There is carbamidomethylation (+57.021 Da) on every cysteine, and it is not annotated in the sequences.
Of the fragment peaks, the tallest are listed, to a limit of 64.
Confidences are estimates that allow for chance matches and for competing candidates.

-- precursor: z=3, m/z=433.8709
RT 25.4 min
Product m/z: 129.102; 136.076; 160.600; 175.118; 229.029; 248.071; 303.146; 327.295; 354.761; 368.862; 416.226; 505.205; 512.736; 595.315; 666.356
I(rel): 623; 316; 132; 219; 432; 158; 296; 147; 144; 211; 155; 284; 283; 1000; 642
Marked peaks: 595.315: y5; 666.356: y6 +A; 505.205: b4; 512.736: b8^2; 248.071: int SC; 136.076: immonium Y
Interpretation: KESCEAYRLSG
Estimated probability: 90%
Next best: none
Modifications: only the fixed ones | Molecular formula: C53H86N16O20S | Calculated mass: 1298.5925 Da | Precursor mass error: -1.3 ppm | Backbone bonds with an ion: 4 of 10 | Protein: Contactin-associated protein 1 (CNTNAP1, P78357)

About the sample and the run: Source species: Homo sapiens. Sample conditions: material: frontal cortex; clinical group: Alzheimer's disease. The proteins underwent Lys-N digestion. Run on Orbitrap Eclipse, fragmented with HCD.